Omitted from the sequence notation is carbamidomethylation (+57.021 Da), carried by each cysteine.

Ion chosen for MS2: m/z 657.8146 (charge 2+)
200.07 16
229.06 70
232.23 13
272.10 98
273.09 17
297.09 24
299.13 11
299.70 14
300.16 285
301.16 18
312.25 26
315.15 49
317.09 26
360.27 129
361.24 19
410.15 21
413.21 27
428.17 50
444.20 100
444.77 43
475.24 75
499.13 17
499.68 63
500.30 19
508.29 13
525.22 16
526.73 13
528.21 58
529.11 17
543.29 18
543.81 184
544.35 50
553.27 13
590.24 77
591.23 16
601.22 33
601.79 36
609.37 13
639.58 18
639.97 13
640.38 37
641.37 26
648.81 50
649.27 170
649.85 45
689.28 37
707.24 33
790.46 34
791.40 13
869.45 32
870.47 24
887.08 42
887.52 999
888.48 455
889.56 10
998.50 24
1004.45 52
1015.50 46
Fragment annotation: 887.52 y8, 888.48 y8 13C, 300.16 b3, 543.81 y10^2, 360.27 y3, 444.20 y8^2, 272.10 a3, 590.24 y5, 475.24 y4, 229.06 b2, 648.81 p-H2O^2, 428.17 b4, 1015.50 y9, 689.28 y6, 790.46 y7, 707.24 b7-H2O, 869.45 y8-H2O, 998.50 y9-NH3, 410.15 b4-H2O, 361.24 y3 13C, 591.23 y5 13C, 791.40 y7 13C
Proposed peptide: [Acetyl]-ADAQPTVDDKGR
Est. probability: 99%
Modified residues: acetylation on the N-terminus; Calculated mass: 1313.6212 Da; Precursor mass error: -4.9 ppm; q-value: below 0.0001; Source protein: Cytochrome b5 heme-binding domain-containing protein (AB1Y20_009798, A0AB34K5K5); Position in protein: 2-13; Residues whose order the peaks leave open: A1-D2, K10-R12

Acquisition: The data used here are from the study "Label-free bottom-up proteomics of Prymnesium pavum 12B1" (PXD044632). Source species: Prymnesium parvum. Experimental condition: strain: 12B1; material: lyophilized cell pellet; extract: tryptic peptides (urea/SDS lysate). Proteolytic enzyme: trypsin. Peptides were fragmented with CID and the spectra were recorded on Orbitrap Fusion. Fragment m/z values are accurate only to about 0.5.